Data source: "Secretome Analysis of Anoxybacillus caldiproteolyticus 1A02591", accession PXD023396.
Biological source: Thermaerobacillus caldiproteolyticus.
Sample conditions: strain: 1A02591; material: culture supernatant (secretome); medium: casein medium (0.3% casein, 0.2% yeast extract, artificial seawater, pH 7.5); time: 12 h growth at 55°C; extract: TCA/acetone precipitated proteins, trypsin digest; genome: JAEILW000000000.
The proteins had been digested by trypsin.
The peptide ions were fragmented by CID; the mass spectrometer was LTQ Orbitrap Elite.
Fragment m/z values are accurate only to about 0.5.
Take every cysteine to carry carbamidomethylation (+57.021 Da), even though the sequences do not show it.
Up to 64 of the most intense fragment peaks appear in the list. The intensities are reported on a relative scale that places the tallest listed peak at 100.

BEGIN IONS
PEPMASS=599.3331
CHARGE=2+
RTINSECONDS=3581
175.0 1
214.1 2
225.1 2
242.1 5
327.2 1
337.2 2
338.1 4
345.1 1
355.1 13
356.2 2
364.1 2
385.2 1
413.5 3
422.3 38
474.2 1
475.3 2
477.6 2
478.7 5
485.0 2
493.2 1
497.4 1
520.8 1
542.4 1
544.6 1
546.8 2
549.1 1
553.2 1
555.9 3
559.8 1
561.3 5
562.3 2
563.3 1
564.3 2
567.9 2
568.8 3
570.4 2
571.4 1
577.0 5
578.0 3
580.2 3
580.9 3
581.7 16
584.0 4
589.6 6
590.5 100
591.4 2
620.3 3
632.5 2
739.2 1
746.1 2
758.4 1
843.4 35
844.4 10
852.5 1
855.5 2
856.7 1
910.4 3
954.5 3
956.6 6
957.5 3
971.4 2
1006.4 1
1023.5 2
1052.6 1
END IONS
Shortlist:
* QLLPNASEAVR: very high, 99%
Modified residues: none
Elemental formula: C51H88N16O17
Monoisotopic mass: 1196.6513 Da
Mass error: +0.3 ppm
Explained intensity: 68%
Cleavages seen: 3 of 10
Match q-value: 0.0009
Neutral mass: 1196.652 Da
Matched peaks: b2-NH3 = 225.1, b2 = 242.1, b3-NH3 = 338.1, b3 = 355.1, b3 13C = 356.2, y8++ = 422.3, y9++ = 478.7, y5 = 561.3, y5 13C = 562.3, p-H2O++ = 590.5, b6-NH3 = 620.3, y8 = 843.4, y8 13C = 844.4, y9 = 956.6, y9 13C = 957.5